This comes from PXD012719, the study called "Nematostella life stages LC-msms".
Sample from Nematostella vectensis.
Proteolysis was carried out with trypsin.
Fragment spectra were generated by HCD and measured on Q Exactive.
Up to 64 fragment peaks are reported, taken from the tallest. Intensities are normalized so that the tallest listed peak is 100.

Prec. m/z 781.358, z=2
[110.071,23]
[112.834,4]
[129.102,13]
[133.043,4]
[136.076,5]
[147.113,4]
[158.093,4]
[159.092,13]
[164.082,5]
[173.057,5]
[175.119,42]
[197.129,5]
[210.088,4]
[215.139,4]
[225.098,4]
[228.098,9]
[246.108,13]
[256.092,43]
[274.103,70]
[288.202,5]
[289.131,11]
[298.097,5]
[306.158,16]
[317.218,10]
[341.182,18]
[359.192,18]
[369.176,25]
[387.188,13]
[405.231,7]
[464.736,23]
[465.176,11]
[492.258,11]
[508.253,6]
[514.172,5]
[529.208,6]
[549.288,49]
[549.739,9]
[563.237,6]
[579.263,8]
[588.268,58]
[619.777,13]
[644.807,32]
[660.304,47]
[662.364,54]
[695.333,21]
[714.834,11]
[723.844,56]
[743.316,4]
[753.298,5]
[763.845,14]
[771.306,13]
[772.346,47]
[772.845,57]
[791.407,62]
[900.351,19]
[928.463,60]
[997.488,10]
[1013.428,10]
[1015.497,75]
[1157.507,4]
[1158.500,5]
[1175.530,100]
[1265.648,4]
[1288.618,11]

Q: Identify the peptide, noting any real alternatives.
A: N(deam)GTIC(cam)SHELGSVMR
Match confidence: 99%
Other possibilities: none

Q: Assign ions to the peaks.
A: {"imm(H)": 110.071, "imm(C(cam))": 133.043, "y(1)-NH3": 158.093, "b(2)": 173.057, "y(1)": 175.119, "int. TI-H2O": 197.129, "int. TI": 215.139, "int. SH": 225.098, "a(3)": 246.108, "b(3)-H2O": 256.092, "b(3)": 274.103, "y(2)-NH3": 289.131, "y(2)": 306.158, "a(4)": 359.192, "b(4)-H2O": 369.176, "b(4)": 387.188, "y(3)": 405.231, "y(8)++": 464.736, "y(4)": 492.258, "y(9)++": 508.253, "int. C(cam)SHE": 514.172, "b(5)-H2O": 529.208, "y(10)-H2O++": 579.263, "y(10)++": 588.268, "b(12)-H2O++": 619.777, "y(11)++": 644.807, "y(6)": 662.364, "y(12)++": 695.333, "y(13)-H2O++": 714.834, "y(13)++": 723.844, "a(7)": 743.316, "b(7)-H2O": 753.298, "b(7)": 771.306, "parent-H2O++": 772.346, "parent-NH3++": 772.845, "y(7)": 791.407, "b(8)": 900.351, "y(8)": 928.463, "y(9)-H2O": 997.488, "b(9)": 1013.428, "y(9)": 1015.497, "y(10)-NH3": 1158.500, "y(10)": 1175.530, "y(11)": 1288.618}